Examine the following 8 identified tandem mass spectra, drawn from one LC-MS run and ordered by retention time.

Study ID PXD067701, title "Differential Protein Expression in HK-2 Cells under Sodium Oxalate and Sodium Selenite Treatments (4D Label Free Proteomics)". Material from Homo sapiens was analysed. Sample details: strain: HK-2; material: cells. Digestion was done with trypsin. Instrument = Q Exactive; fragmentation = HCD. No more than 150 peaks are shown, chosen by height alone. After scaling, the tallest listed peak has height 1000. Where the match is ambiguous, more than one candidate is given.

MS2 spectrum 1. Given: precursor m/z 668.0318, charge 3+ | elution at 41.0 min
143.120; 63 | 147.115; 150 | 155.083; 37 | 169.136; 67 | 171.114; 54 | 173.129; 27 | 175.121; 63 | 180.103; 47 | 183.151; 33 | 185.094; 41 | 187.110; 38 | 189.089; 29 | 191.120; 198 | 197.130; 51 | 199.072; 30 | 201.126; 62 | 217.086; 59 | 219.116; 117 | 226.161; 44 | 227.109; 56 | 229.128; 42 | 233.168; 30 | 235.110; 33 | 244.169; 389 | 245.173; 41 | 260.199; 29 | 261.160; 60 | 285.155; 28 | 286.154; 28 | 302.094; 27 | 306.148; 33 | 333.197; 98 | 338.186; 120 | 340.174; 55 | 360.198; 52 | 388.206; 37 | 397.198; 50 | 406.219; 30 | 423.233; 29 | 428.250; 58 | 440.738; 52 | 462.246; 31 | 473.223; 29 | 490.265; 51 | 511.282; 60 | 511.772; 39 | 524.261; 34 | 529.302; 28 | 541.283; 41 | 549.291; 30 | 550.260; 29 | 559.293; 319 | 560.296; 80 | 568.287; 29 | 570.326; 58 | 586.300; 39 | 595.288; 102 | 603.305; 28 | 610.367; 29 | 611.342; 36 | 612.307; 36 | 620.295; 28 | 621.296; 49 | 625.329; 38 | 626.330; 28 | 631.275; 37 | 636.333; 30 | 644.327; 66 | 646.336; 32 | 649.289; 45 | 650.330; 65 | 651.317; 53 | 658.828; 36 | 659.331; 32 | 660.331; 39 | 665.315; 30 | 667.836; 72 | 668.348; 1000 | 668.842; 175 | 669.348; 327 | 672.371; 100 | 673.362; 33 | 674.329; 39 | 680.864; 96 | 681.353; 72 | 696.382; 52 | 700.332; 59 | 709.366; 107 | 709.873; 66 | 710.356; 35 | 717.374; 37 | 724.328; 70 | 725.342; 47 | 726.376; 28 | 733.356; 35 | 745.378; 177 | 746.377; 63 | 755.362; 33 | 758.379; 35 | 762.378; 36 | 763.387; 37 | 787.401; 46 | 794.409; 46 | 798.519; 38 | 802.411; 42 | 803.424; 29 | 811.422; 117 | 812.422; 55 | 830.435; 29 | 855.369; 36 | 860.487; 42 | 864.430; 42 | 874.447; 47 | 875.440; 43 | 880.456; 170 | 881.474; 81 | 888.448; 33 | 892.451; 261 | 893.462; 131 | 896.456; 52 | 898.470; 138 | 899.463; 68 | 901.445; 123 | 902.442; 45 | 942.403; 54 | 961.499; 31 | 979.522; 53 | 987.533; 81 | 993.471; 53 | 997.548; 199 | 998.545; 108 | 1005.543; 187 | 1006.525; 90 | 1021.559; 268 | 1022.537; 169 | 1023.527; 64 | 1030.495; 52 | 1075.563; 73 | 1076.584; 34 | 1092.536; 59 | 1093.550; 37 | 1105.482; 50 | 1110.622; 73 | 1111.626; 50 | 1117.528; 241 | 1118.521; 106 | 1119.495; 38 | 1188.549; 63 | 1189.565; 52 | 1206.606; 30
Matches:
1. KVASPSPSGSVLFTDEGVPK [probable]
What each peak is: y1 (147.115), y2 (244.169), y5 (529.302), y6 (644.327), y7 (745.378), y8 (892.451), y9 (1005.543), y19+++ (625.329), b6 (570.326), b9 (811.422), b9++ (406.219), b10 (898.470), b11 (997.548), b12 (1110.622), b17++ (830.435), y5-H2O (511.282), y8-H2O (874.447), y9-H2O (987.533), b9-NH3 (794.409), b10-H2O (880.456), b10-H2O++ (440.738), b11-H2O (979.522), b11-H2O++ (490.265), y2 iso1 (245.173), y7 iso1 (746.377), b9 iso1 (812.422), b11 iso1 (998.545), b12 iso1 (1111.626)
Further peaks fit a co-eluting peptide: FASENDLPEWK/2 at m/z 668.33, with b2 (219.116), b3 (306.148), y2 (333.197), y4 (559.293), y6 (787.401), y7 (901.445), y8 (1030.495), y9 (1117.528)

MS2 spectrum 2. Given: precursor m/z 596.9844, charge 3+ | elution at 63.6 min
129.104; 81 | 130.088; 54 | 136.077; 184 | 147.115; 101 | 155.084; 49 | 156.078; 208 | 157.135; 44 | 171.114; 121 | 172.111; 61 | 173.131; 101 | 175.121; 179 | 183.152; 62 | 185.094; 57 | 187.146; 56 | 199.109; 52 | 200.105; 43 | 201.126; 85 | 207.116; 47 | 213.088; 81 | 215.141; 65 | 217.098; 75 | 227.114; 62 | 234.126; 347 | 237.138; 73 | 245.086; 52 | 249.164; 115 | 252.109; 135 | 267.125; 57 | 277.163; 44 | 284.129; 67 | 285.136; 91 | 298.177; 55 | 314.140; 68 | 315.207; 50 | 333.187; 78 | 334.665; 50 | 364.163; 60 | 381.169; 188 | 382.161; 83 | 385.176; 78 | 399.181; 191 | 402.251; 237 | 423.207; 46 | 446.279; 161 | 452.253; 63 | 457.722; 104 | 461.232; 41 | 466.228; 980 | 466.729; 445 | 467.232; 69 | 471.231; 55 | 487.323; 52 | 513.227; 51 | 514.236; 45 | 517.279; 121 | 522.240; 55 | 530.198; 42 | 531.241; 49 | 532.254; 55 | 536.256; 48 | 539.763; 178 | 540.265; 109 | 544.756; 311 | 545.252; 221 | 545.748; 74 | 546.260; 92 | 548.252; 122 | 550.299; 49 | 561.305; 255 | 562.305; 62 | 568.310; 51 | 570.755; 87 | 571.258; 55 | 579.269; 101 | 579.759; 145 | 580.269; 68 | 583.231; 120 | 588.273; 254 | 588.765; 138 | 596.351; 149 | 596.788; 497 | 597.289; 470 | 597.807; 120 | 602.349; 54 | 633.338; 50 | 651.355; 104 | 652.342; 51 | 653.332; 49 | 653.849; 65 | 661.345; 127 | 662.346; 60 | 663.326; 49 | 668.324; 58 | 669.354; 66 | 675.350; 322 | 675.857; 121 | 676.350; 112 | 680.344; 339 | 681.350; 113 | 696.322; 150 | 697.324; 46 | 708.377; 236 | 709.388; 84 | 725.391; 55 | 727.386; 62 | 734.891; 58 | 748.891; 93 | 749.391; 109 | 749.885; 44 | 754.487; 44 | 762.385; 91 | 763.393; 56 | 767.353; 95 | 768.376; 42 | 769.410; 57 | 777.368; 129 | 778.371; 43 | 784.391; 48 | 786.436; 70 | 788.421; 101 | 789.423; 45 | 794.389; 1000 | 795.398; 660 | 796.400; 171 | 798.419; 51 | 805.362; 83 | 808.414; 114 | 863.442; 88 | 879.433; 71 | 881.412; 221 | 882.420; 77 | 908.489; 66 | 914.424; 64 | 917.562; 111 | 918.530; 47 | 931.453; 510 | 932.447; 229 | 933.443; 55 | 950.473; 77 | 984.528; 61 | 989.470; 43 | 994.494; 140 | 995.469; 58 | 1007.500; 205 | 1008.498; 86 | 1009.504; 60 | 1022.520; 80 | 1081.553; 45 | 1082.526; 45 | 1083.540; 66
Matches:
1. QAPSIATIGSTC[Carbamidomethyl]DLNLK [probable]
What each peak is: y1 (147.115), y4 (487.323), y5 (602.349), y6 (762.385), y7 (863.442), y8 (950.473), y9 (1007.500), b2 (200.105), b6 (568.310), b7 (669.354), y1-H2O (129.104), y1-NH3 (130.088), y7-H2O++ (423.207), y9-H2O (989.470), b6-H2O (550.299), b7-H2O (651.355), b7-NH3 (652.342), b10-H2O (908.489), a2 (172.111), y6 iso1 (763.393), y9 iso1 (1008.498), y9 iso2 (1009.504)
Further peaks fit a co-eluting peptide: VHGEC[Carbamidomethyl]IANLSFDITGR/3 at m/z 596.97, with y1 (175.121), b2 (237.138), y3 (333.187), y5 (561.305), b5 (583.231), b7 (767.353), y7 (795.398)

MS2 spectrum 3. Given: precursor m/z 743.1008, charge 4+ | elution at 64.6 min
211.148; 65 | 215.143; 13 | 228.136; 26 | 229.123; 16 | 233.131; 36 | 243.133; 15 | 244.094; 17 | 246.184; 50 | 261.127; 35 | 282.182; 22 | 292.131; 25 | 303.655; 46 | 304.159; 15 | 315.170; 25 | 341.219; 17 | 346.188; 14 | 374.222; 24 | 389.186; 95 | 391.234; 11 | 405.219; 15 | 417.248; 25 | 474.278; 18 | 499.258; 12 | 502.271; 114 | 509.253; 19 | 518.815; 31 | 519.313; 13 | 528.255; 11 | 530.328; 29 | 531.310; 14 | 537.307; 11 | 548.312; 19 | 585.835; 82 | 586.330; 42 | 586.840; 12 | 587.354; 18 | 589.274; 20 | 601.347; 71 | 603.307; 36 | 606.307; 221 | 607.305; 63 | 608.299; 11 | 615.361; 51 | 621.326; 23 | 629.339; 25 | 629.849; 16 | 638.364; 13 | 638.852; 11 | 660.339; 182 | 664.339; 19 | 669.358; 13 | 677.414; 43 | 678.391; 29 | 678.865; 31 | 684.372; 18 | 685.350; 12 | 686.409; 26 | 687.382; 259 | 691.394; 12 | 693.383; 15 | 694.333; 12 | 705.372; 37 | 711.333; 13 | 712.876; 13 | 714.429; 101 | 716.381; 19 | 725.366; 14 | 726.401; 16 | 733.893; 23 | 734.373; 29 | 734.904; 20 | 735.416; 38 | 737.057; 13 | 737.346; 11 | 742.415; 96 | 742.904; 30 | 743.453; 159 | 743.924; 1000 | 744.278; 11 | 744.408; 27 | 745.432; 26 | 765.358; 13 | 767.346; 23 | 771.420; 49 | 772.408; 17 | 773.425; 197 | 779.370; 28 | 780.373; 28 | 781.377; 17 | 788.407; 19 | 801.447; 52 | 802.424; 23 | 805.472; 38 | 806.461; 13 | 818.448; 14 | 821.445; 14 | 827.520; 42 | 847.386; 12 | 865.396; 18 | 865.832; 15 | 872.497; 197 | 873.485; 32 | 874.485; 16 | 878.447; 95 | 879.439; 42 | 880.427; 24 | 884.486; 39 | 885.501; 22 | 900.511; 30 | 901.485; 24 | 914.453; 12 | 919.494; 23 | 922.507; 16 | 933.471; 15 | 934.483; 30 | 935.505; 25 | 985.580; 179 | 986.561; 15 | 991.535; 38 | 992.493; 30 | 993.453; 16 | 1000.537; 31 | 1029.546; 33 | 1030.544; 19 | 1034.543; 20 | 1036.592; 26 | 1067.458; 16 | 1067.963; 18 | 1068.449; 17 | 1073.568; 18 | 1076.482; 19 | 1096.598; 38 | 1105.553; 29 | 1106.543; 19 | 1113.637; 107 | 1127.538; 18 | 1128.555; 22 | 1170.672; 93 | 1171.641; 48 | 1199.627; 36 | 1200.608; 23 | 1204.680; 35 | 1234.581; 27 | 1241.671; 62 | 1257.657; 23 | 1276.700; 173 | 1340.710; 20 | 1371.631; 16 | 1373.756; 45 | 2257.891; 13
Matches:
1. MKPTHTMVNC[Carbamidomethyl]WFC[Carbamidomethyl]NQDTLVPYGNR [probable]
What each peak is: y3 (346.188), y4 (509.253), y5 (606.307), y5++ (303.655), y6 (705.372), y7 (818.448), y8 (919.494), y9 (1034.543), b12++ (767.346), y5-NH3 (589.274), y8-H2O (901.485), b17-H2O++ (1067.458), y5++ iso1 (304.159), y5 iso1 (607.305), b17-H2O++ iso1 (1067.963)

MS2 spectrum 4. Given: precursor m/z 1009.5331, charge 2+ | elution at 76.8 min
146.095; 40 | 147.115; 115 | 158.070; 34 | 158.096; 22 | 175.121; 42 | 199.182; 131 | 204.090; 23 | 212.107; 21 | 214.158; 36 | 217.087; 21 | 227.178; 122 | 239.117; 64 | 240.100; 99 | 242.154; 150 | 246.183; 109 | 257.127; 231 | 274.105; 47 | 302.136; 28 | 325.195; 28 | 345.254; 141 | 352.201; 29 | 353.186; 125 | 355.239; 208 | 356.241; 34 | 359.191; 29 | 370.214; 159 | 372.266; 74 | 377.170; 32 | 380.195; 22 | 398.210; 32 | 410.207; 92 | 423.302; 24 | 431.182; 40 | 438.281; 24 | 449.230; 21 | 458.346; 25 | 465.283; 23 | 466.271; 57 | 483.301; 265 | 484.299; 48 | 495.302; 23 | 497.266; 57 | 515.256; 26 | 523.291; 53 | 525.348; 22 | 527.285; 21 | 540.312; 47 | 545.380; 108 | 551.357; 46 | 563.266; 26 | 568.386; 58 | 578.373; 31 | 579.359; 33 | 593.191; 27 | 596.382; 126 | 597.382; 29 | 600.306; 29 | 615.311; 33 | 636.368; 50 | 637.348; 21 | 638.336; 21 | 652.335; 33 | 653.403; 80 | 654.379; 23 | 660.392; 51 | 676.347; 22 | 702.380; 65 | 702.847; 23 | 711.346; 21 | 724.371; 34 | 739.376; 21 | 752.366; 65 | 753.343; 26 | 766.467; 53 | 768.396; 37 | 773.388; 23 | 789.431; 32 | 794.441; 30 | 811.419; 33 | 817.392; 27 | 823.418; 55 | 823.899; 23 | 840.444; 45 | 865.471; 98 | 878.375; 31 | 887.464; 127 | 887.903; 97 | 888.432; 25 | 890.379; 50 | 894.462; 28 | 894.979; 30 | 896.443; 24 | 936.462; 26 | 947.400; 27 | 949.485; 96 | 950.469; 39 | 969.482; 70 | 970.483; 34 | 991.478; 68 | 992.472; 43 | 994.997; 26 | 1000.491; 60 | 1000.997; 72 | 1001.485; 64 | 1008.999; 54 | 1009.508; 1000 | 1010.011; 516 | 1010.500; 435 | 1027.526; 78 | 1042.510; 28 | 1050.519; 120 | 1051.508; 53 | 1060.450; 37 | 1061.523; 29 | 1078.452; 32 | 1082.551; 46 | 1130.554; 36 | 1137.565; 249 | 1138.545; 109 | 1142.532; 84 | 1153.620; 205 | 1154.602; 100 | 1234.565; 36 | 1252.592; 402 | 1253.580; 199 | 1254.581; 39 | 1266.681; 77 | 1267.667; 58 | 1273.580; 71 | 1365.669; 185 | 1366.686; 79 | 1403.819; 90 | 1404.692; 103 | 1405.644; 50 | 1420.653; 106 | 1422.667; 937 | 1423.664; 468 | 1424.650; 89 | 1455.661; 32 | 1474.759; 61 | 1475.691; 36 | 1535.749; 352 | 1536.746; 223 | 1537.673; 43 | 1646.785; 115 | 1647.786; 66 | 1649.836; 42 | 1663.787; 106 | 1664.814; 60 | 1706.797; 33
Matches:
1. TEAEIAHIALETLEGHQR [probable]
What each peak is: y1 (175.121), y4 (497.266), y7 (840.444), y8 (969.482), y9 (1082.551), y10 (1153.620), y11 (1266.681), y12++ (702.380), y13 (1474.759), y14++ (794.441), y16++ (894.462), b3 (302.136), b4 (431.182), b6 (615.311), b7 (752.366), y1-NH3 (158.096), y7-NH3 (823.418), y17-NH3++ (950.469), a7 (724.371), y8 iso1 (970.483)
Further peaks fit a co-eluting peptide: ILQQLGLDSTC[Carbamidomethyl]EDSIVVK/2 at m/z 1009.54, with y1 (147.115), b2 (227.178), y2 (246.183), y3 (345.254), b3 (355.239), b4 (483.301), b5 (596.382), b6 (653.403), y9 (1050.519), y11 (1252.592), y12 (1365.669)

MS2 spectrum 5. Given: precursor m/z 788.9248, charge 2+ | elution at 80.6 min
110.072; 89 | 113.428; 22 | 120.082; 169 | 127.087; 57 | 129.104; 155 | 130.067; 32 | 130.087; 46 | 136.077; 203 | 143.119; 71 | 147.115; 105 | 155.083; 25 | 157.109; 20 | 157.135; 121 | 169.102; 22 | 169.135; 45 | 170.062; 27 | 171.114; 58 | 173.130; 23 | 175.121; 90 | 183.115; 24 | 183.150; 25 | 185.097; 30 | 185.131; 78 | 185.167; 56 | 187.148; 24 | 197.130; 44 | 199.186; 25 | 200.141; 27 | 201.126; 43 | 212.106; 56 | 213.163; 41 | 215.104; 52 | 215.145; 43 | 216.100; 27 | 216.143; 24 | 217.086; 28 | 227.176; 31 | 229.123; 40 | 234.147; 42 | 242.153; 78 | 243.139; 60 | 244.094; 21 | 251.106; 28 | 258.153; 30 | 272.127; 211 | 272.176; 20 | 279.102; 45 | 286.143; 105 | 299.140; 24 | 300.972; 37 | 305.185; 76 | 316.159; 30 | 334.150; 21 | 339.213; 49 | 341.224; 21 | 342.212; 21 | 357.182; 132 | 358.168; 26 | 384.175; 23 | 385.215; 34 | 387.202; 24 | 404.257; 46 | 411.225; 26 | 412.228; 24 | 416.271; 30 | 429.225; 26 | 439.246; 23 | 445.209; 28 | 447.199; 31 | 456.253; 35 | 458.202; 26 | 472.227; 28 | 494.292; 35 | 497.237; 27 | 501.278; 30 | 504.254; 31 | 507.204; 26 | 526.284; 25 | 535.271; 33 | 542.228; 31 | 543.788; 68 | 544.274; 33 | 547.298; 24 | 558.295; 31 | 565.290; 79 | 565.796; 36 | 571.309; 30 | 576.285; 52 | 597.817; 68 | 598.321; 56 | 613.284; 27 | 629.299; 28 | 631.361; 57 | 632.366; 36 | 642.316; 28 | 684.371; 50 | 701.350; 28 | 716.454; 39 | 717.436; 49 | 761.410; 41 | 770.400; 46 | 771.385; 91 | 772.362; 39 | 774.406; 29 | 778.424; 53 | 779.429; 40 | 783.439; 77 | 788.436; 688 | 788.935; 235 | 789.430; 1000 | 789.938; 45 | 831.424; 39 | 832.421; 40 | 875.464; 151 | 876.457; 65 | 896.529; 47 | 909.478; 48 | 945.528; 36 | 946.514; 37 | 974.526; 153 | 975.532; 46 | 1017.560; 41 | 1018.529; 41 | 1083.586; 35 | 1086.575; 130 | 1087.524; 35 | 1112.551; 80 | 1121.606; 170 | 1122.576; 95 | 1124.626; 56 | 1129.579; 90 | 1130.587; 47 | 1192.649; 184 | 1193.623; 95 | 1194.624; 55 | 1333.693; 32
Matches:
1. VDGLAFVNEDIVASK [confident]
What each peak is: y1 (147.115), y2 (234.147), y3 (305.185), y4 (404.257), y7 (761.410), y8 (875.464), y9 (974.526), y10 (1121.606), y11 (1192.649), b2 (215.104), b3 (272.127), b4 (385.215), b5 (456.253), y1-H2O (129.104), y1-NH3 (130.087), y8-H2O++ (429.225), b7-H2O (684.371), F immonium (120.082), y9 iso1 (975.532)

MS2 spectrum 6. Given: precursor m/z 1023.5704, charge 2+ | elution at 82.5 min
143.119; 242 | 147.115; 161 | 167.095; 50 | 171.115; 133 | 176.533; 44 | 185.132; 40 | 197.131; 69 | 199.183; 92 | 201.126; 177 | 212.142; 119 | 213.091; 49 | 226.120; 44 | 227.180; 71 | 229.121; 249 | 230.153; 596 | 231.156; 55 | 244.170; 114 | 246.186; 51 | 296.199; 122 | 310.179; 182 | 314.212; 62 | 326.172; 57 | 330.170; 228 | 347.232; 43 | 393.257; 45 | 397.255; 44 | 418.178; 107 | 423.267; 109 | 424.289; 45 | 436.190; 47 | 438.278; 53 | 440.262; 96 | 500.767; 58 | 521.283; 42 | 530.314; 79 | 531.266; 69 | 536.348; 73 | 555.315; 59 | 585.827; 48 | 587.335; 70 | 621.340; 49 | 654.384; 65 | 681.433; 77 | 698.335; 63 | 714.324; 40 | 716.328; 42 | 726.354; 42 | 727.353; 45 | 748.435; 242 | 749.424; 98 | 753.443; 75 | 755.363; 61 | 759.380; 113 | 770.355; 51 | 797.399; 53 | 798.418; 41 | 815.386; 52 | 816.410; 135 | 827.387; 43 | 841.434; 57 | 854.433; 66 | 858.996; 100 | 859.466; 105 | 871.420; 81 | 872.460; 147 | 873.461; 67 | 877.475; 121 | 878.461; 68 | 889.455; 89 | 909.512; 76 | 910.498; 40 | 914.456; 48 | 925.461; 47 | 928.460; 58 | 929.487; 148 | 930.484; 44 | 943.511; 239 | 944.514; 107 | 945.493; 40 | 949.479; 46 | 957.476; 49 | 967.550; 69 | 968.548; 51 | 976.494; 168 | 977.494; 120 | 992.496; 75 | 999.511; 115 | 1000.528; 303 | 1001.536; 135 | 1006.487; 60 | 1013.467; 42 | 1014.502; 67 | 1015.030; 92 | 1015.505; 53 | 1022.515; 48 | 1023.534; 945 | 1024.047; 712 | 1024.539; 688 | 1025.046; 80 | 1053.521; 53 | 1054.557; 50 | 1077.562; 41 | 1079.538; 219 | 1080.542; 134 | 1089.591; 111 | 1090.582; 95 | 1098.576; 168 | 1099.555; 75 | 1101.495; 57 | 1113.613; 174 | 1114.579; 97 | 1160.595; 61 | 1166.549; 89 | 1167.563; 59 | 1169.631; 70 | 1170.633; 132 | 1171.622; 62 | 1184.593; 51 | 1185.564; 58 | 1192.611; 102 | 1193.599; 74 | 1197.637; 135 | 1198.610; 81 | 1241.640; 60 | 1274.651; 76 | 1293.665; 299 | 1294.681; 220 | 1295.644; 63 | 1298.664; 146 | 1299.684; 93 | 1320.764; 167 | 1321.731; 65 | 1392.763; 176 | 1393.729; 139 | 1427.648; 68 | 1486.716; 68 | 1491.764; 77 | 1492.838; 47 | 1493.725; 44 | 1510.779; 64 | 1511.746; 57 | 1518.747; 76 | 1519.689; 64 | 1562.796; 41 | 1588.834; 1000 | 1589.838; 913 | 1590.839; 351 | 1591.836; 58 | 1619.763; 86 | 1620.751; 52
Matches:
1. DLTKPVVTISDEPDILYK [confident]
What each peak is: y1 (147.115), y2 (310.179), y3 (423.267), y4 (536.348), y6 (748.435), y7 (877.475), y8 (992.496), y9 (1079.538), y10 (1192.611), y11 (1293.665), y12 (1392.763), y14 (1588.834), y15++ (858.996), y16++ (909.512), b2 (229.121), b3 (330.170), b5 (555.315), b6 (654.384), b7 (753.443), b11 (1169.631), b12 (1298.664), b14 (1510.779), y7-H2O (859.466), y9-H2O++ (531.266), b4-H2O (440.262), b14-NH3 (1493.725), a2 (201.126), precursor-NH3++ (1015.030), internal-PVV (296.199), internal-VTI (314.212), internal-PDI (326.172), y9 iso1 (1080.542), y14 iso1 (1589.838), y14 iso2 (1590.839), y14 iso3 (1591.836)

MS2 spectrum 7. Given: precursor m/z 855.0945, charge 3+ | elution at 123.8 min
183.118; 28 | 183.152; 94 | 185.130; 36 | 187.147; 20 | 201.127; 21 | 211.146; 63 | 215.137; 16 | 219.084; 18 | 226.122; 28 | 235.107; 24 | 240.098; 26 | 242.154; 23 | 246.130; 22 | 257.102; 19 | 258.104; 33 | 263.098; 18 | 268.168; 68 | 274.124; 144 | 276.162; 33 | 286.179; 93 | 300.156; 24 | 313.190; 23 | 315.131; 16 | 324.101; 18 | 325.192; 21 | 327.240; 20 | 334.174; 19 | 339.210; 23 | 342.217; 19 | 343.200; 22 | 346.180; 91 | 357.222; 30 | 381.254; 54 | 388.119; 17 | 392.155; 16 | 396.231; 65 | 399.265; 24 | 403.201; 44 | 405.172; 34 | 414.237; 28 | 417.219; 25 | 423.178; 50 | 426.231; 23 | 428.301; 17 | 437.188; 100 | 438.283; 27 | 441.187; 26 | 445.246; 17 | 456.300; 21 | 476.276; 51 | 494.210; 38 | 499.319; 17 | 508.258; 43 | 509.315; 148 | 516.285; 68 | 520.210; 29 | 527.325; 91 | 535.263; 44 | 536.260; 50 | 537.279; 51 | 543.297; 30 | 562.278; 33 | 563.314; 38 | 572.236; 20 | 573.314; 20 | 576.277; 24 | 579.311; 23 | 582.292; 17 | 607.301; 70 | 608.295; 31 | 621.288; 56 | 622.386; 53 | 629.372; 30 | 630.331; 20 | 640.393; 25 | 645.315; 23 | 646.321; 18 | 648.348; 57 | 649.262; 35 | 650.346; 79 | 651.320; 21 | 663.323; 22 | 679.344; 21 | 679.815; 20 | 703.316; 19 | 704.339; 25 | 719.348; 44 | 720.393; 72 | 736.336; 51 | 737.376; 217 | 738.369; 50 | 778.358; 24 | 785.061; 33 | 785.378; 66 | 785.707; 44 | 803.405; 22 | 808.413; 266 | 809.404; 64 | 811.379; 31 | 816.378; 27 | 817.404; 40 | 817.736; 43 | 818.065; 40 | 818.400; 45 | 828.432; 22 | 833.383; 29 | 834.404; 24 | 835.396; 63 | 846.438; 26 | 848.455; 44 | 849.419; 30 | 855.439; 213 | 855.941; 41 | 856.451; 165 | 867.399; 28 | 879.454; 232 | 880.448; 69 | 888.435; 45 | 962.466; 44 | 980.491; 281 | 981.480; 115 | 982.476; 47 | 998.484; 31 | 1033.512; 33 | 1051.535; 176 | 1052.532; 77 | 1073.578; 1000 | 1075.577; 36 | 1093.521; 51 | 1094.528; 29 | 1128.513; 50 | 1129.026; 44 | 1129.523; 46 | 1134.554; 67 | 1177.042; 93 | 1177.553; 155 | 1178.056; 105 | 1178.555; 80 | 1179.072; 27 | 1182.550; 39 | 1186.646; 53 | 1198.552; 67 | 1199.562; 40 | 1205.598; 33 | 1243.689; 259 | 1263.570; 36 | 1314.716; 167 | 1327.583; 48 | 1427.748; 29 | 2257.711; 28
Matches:
1. LPPPMDC[Carbamidomethyl]PIALHQLMLDC[Carbamidomethyl]WQK [probable]
What each peak is: y4 (621.288), y8 (1093.521), y10++ (679.815), y13++ (828.432), y18++ (1128.513), y19++ (1177.042), b2 (211.146), b6 (651.320), b11 (1205.598), a2 (183.152), precursor-NH3+++ (849.419), y8 iso1 (1094.528), y19++ iso1 (1177.553), y19++ iso2 (1178.056), y19++ iso3 (1178.555)

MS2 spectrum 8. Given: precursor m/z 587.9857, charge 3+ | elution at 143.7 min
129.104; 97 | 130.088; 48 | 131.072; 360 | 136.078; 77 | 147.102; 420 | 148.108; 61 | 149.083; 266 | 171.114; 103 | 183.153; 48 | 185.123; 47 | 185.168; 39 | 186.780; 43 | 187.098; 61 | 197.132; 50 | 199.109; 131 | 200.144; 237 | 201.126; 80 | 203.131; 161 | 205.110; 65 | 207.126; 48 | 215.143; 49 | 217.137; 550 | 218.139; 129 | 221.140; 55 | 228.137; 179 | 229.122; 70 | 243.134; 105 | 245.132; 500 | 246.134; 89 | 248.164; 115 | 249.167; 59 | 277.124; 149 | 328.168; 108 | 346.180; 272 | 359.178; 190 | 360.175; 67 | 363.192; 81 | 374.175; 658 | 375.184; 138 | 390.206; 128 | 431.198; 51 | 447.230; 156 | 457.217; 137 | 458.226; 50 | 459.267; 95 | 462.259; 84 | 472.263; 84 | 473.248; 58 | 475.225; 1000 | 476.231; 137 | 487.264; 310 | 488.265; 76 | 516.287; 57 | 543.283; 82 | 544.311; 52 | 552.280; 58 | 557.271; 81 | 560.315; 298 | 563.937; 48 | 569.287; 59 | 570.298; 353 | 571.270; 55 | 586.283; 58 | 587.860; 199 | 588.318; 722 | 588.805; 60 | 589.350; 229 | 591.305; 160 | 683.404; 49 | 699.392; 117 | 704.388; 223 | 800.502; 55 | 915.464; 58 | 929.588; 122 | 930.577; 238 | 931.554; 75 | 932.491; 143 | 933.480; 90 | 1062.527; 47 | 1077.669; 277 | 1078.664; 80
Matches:
1. NIMINLMDILEVDTK [probable]
What each peak is: y2 (248.164), y3 (363.192), y4 (462.259), y5 (591.305), y6 (704.388), b2 (228.137), b3 (359.178), b4 (472.263), b6 (699.392), y1-H2O (129.104), y1-NH3 (130.088), b5-NH3 (569.287), a2 (200.144)